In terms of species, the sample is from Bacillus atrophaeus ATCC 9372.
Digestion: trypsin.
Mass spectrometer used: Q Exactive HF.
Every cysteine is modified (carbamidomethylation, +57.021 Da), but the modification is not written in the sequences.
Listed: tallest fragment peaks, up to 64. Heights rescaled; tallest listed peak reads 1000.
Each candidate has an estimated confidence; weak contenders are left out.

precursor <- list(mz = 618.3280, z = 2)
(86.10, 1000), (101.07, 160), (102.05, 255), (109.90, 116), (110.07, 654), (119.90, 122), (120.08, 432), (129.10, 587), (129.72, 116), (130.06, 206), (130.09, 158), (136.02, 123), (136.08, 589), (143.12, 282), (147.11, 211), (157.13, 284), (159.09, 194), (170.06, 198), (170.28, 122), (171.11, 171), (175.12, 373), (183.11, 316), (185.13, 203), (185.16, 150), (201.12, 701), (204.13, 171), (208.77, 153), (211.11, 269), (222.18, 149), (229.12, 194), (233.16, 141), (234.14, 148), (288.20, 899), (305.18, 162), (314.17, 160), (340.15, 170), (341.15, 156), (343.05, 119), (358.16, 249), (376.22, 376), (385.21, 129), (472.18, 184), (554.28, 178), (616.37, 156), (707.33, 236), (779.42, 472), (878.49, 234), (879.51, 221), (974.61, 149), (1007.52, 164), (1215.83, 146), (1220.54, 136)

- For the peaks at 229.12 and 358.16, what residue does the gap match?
  The gap is 129.04, which matches glutamate (E), residue mass 129.04.

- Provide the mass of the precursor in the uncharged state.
  It is 1234.641 Da, since (m/z − 1.00728) × 2 gives that value.

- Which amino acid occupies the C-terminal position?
  K (lysine).

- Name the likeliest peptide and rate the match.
  EVEVYADLAVK, 0.99

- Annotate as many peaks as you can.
  86.10 -> immonium L/I | 102.05 -> a1 | 129.10 -> y1-H2O | 130.09 -> y1-NH3 | 136.08 -> immonium Y | 147.11 -> y1 | 201.12 -> a2 | 211.11 -> b2-H2O | 229.12 -> b2 | 340.15 -> b3-H2O | 358.16 -> b3 | 616.37 -> y6 | 779.42 -> y7 | 878.49 -> y8 | 1007.52 -> y9

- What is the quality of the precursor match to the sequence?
  The error is -2.5 ppm relative to the theoretical m/z of 618.3295.